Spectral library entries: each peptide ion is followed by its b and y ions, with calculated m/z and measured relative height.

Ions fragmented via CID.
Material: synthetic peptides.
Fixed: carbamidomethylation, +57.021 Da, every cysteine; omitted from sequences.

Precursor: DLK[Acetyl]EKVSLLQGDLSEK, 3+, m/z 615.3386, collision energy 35
[648.320] 100 "y6"
[776.378] 98 "y7"
[598.848] 69 "b10 2+"
[534.819] 60 "b9 2+"
[808.449] 59 "y14 2+"
[723.396] 48 "y13 2+"
[955.546] 33 "b8"
[445.235] 26 "y8 2+"
[889.463] 19 "y8"
[399.224] 16 "b3"
[478.277] 15 "b8 2+"
[1068.630] 15 "b9"
[388.693] 11 "y7 2+"
[363.187] 10 "y3"
[476.271] 10 "y4"
[528.266] 9 "b4"
[591.298] 9 "y5"
[501.777] 8 "y9 2+"
[545.293] 8 "y10 2+"
[755.430] 8 "b6"
[842.462] 8 "b7"
[658.875] 7 "y12 2+"
[741.414] 7 "b13 2+"
[849.451] 7 "b15 2+"
[656.361] 6 "b5"
[627.359] 5 "b11 2+"
[684.872] 5 "b12 2+"
[784.930] 5 "b14 2+"
[229.118] 4 "b2"
[594.827] 3 "y11 2+"
[1002.547] 3 "y9"
[378.219] 2 "b6 2+"
[421.735] 2 "b7 2+"
[276.155] 1 "y2"
[1089.579] 1 "y10"

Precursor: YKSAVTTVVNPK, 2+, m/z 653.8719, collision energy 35
[1015.578] 100 "y10"
[758.441] 54 "y7"
[292.166] 25 "b2"
[928.546] 24 "y9"
[857.509] 22 "y8"
[549.303] 18 "b5"
[572.340] 17 "y11 2+"
[949.535] 14 "b9"
[1063.578] 13 "b10"
[457.277] 12 "y4"
[358.208] 9 "y3"
[244.166] 8 "y2"
[556.345] 7 "y5"
[450.235] 6 "b4"
[751.398] 6 "b7"
[850.467] 6 "b8"
[379.198] 5 "b3"
[508.293] 3 "y10 2+"
[532.293] 3 "b10 2+"
[580.819] 3 "b11 2+"
[1160.631] 3 "b11"
[379.724] 2 "y7 2+"
[464.777] 1 "y9 2+"

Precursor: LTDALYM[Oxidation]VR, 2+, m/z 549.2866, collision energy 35
[584.286] 100 "y4"
[883.434] 64 "y7"
[514.287] 44 "b5"
[697.370] 38 "y5"
[401.203] 21 "b4"
[421.223] 19 "y3"
[768.407] 16 "y6"
[215.139] 12 "b2"
[274.187] 9 "y2"
[330.166] 9 "b3"
[677.350] 9 "b6"
[923.454] 9 "b8"
[824.386] 7 "b7"
[442.221] 5 "y7 2+"
[492.745] 5 "y8 2+"
[984.482] 5 "y8"
[175.119] 4 "y1"
[349.189] 1 "y5 2+"

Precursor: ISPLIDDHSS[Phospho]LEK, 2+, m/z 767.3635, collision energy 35
[667.305] 100 "y11 2+"
[618.779] 34 "y10 2+"
[710.821] 13 "y12 2+"
[1010.383] 13 "y8"
[754.398] 8 "b7"
[895.356] 8 "y7"
[639.371] 7 "b6"
[1123.467] 6 "y9"
[524.344] 5 "b5"
[780.329] 5 "y6"
[276.155] 4 "y2"
[411.260] 4 "b4"
[1387.614] 4 "b12"
[298.176] 3 "b3"
[489.748] 3 "b9 2+"
[562.237] 3 "y9 2+"
[643.270] 3 "y5"
[891.457] 3 "b8"
[1333.604] 3 "y11"
[389.239] 2 "y3"
[448.181] 2 "y7 2+"
[556.238] 2 "y4"
[694.311] 2 "b12 2+"
[978.489] 2 "b9"
[505.695] 1 "y8 2+"
[1236.551] 1 "y10"